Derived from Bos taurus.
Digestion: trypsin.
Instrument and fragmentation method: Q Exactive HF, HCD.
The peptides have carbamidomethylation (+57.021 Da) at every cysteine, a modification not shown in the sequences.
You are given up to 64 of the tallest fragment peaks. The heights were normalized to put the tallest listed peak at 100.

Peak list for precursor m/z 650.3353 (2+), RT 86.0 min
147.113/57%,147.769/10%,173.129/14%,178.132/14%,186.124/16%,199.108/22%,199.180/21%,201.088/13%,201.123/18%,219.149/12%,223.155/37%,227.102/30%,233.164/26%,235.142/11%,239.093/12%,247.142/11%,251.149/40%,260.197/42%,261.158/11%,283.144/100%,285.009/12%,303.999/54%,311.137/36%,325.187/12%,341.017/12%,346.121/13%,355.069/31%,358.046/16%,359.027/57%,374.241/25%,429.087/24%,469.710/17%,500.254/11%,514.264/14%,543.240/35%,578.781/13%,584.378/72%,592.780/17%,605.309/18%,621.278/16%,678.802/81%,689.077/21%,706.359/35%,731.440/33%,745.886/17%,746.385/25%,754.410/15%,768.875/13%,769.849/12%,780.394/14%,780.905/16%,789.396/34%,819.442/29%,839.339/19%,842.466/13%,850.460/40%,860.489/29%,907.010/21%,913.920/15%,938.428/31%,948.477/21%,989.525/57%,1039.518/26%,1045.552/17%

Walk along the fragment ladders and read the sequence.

In neutral form, the 2+ precursor at m/z 650.3353 has a mass of 1298.656 Da.

y series | from C-terminus | start H2O + H+ (19.018):
y1 147.113: +128.095 = K
y2 260.197: +113.084 = L/I
y3 374.241: +114.044 = N
y5 584.378: +210.137 = tentatively L/I + P, order unknown
y6 731.440: +147.062 = F
y7 860.489: +129.049 = E
y8 989.525: +129.036 = E
Subtract the last y ion from the whole peptide (MH+): 310.14 = tentatively F + Y, order unknown

These singly charged ions give only part of the sequence: [gap 310.14]EEF[gap 210.137]NLK. L is written for L/I.

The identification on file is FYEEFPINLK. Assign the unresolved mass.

- FY: calculated 310.132, observed 310.14
- PI: calculated 210.137, observed 210.137
The whole peptide comes to 1298.655 Da, against 1298.656 measured.

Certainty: almost certain
Peaks accounted for: y(1) 147.113 | y(2) 260.197 | a(2) 283.144 | b(2) 311.137 | internal PIN 325.187 | y(3) 374.241 | y(5) 584.378 | y(6) 731.440 | y(7)-H2O 842.466 | y(7) 860.489 | y(8) 989.525